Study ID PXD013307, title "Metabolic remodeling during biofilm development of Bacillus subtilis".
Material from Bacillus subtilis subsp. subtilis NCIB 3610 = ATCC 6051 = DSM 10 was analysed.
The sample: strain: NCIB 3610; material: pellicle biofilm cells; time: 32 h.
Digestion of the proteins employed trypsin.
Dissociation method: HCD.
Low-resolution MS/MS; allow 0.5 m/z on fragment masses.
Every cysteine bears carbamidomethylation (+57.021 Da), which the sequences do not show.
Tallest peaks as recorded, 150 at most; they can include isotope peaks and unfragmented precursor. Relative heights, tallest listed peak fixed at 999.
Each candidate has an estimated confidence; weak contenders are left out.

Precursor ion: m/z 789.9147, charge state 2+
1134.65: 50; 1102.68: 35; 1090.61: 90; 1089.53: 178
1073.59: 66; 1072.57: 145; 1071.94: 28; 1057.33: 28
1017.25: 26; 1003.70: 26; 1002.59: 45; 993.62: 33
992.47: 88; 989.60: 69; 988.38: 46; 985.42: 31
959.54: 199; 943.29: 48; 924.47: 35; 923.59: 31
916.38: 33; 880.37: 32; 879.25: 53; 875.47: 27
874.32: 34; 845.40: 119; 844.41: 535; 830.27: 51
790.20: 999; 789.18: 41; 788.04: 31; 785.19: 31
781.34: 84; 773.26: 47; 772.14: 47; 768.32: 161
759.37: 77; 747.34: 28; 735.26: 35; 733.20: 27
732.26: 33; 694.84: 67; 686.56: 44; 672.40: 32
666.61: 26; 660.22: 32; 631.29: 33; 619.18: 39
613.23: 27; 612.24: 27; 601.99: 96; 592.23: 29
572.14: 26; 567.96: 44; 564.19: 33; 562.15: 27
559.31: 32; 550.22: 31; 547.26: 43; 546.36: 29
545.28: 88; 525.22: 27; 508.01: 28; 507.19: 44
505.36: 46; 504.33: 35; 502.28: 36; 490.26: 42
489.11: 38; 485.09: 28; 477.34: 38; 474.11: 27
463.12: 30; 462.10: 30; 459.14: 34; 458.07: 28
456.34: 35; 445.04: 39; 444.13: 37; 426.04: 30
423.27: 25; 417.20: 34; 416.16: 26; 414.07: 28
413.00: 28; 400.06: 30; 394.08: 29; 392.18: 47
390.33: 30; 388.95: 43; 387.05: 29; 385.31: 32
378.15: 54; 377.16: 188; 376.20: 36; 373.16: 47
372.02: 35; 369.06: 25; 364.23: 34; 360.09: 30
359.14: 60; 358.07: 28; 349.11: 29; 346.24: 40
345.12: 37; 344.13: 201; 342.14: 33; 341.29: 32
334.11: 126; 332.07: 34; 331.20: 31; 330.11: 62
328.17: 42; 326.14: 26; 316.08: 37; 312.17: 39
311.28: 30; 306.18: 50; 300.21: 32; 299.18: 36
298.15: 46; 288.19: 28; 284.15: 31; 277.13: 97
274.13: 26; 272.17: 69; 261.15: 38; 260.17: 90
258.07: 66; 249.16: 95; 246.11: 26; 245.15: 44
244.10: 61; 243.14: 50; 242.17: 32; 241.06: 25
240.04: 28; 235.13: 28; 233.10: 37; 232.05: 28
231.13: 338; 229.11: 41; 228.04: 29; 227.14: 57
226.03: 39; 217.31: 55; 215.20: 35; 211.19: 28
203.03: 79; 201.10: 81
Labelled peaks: 288.19 = y2, 547.26 = y4, 747.34 = y6, 844.41 = y7, 959.54 = y8, 1072.57 = y9, 231.13 = b2, 344.13 = b3, 507.19 = b4, 735.26 = b6, 326.14 = b3-H2O, 203.03 = a2, 845.40 = y7+i, 1073.59 = y9+i
Best hit: TELYLDPSLQMLR
Chance of being right: 99%
Molecular formula: C70H115N17O22S; Precursor error: +1.6 ppm; Intensity explained: 21%; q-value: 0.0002; From protein: Putative aliphatic sulfonates transport permease protein SsuC (ssuC, P40401); Protein positions: 111-123; Order taken from the database: T1-E2, S8-L9, Q10-M11, L12-R13